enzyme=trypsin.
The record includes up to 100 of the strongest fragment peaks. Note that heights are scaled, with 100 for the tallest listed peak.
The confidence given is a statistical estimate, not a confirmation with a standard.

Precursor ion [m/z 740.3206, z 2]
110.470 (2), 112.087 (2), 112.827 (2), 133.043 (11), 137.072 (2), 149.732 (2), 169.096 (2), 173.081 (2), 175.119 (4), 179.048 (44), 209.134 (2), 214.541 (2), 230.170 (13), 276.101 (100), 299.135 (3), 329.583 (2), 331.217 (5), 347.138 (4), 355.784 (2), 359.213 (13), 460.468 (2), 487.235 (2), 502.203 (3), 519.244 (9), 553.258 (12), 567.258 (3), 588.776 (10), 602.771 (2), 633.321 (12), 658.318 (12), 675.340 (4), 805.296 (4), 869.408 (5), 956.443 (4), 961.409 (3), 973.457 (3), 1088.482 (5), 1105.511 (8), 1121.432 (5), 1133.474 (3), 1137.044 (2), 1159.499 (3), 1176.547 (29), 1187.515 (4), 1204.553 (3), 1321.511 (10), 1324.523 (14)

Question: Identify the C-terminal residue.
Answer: C, that is, cysteine.

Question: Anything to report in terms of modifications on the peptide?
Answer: Yes. Reportable: a TMT 6/10/11-plex tag on the N-terminus, carbamidomethylation on C2, carbamidomethylation on C8 and carbamidomethylation on C11.

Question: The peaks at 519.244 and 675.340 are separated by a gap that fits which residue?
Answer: The separation is 156.096, consistent with arginine (R) at residue mass 156.101.

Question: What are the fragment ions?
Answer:
* 179.05 = y1 +C[Carbamidomethyl]
* 276.10 = y2 +P
* 347.14 = y3 +A
* 805.30 = y8
* 961.41 = y9 +R
* 1121.43 = y10 +C[Carbamidomethyl]
* 359.21 = b1 +[TMT6plex]-E
* 519.24 = b2 +C[Carbamidomethyl]
* 675.34 = b3 +R
* 973.46 = b7
* 487.24 = b7^2+
* 567.26 = b8^2+ +C[Carbamidomethyl]
* 1204.55 = b9 +A
* 602.77 = b9^2+
* 658.32 = b3-17
* 869.41 = b6-17
* 956.44 = b7-17
* 1187.52 = b9-17
* 331.22 = a1
* 1176.55 = a9
* 169.10 = int(AP)
* 299.14 = int(PGGS)
* 112.09 = Imm-R-17
* 133.04 = Imm-C(cam)
* 230.17 = whole tag

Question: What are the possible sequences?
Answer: [TMT6plex]-EC[Carbamidomethyl]RPGGSC[Carbamidomethyl]APC[Carbamidomethyl]
P(correct): 0.99